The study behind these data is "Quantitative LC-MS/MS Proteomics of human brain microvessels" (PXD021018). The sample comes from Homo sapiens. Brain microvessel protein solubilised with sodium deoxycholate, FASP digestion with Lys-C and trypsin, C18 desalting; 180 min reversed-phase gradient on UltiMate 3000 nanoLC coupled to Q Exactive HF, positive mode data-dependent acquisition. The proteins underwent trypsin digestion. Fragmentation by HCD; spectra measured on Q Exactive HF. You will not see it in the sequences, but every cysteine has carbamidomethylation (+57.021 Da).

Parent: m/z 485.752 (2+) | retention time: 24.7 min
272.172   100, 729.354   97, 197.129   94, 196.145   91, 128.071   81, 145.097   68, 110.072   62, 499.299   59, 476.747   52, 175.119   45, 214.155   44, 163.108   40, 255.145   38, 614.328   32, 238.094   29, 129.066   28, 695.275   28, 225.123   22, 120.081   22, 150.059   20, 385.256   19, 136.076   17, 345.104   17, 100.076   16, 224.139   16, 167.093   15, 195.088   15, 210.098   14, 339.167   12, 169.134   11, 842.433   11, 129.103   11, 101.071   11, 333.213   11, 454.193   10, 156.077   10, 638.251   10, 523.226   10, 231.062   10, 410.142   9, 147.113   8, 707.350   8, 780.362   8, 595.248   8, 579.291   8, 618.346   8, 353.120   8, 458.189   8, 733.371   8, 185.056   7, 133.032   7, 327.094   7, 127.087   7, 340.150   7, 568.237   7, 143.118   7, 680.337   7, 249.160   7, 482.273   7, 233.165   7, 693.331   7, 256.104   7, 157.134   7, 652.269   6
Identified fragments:
y(1) +R: 175.119
y(2) +P: 272.172
y(3) +I: 385.256
y(4) +N: 499.299
y(5) +D: 614.328
y(6) +D: 729.354
y(7) +I: 842.433
y(2)-NH3: 255.145
y(4)-NH3: 482.273
b(2)-H2O: 224.139
b(2)-NH3: 225.123
b(3)-H2O: 339.167
b(3)-NH3: 340.150
b(4)-H2O: 454.193
b(5)-H2O: 568.237
a(1): 101.071
a(2): 214.155
precursor-H2O(2+): 476.747
int DDN: 345.104
int IDDN: 458.189
Call: QIDDNIPR - 99%
Calculated monoisotopic mass: 969.4880 Da; Share of listed intensity explained: 41%; Bond coverage: 7 of 7; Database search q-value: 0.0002; Measured neutral mass: 969.489 Da; Cleavage: one end was not made by the enzyme; Order not shown by the fragments: none